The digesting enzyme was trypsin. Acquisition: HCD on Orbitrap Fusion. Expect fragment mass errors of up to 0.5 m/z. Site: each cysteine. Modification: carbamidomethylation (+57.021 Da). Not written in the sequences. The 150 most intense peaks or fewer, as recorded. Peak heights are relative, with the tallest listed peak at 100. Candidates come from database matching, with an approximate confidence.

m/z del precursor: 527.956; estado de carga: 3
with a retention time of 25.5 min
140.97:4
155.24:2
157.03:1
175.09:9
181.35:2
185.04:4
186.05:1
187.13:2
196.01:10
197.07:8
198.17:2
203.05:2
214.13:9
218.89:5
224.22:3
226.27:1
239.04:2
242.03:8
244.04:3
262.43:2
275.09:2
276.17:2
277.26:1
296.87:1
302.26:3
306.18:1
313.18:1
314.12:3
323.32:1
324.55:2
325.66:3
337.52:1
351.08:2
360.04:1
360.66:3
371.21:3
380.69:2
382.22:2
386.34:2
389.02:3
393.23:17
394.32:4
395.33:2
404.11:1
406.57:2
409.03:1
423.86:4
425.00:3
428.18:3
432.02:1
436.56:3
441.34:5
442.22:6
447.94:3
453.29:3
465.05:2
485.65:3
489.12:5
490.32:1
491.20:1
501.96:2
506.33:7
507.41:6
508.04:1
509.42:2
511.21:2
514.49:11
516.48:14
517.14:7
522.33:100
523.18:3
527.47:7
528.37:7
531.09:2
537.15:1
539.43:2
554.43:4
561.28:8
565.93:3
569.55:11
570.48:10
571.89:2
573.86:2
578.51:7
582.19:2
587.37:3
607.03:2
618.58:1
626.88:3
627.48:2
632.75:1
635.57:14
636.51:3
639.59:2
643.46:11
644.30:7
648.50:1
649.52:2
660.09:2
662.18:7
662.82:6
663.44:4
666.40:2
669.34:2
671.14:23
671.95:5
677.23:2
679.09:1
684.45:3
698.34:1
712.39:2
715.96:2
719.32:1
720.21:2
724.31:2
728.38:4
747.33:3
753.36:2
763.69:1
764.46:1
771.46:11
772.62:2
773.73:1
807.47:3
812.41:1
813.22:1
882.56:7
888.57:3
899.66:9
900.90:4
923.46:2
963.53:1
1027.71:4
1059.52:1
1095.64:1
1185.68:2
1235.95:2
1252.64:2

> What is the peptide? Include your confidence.
  QLANQKQQHLAFR | 0.99

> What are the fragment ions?
175.09 y1 | 214.13 a2 or b4²⁺ | 224.22 b2-H2O | 242.03 b2 | 393.23 y3 | 394.32 y3 isotope | 506.33 y4 | 514.49 y8²⁺ | 522.33 precursor-H2O³⁺ | 578.51 y9²⁺ | 635.57 y10²⁺ | 643.46 y5 | 671.14 y11²⁺ | 771.46 y6 | 772.62 y6 isotope | 899.66 y7 | 1027.71 y8

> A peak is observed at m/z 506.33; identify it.
The ion y4 gives the peak at m/z 506.33; it corresponds to the last 4 residues (LAFR), charge 1+.

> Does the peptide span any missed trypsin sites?
Yes, 1: after K6.